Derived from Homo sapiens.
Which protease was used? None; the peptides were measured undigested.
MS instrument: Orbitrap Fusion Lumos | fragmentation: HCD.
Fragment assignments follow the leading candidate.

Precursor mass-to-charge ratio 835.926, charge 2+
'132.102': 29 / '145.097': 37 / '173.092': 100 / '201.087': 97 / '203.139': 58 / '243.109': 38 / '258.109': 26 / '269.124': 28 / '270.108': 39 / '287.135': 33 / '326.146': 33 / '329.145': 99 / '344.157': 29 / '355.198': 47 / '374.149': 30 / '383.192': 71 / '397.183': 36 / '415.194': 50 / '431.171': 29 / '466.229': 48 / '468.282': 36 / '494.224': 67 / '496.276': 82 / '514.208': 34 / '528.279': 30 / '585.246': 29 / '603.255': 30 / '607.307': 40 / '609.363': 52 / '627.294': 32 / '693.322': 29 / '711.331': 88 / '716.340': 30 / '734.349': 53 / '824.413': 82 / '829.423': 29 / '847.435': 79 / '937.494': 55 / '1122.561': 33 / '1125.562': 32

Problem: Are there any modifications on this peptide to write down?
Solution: No modification to report.

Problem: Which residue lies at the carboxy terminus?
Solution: L/I, that is, leucine or isoleucine.

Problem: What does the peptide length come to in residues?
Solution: Peptide length = 17 residues.

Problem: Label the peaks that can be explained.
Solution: 173.092 a2; 329.145 b3; 201.087 b2; 711.331 b7; 824.413 b8; 496.276 PDGLI internal; 847.435 y9; 383.192 PDGL internal; 203.139 y2; 937.494 b9; 734.349 y8; 609.363 PDGLIL internal; 270.108 PDG internal; 243.109 GGQ internal; 287.135 GQT internal; 1125.562 b11; 528.279 y6-H2O; 374.149 MGGQ internal; 716.340 y8-H2O; 693.322 b7-H2O; 132.102 y1; 829.423 y9-H2O; 344.157 GGQT internal; 269.124 GQT-H2O internal; 258.109 EQ internal

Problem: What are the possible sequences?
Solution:
1. AEQPDGLILGMGGQTAL, 0.99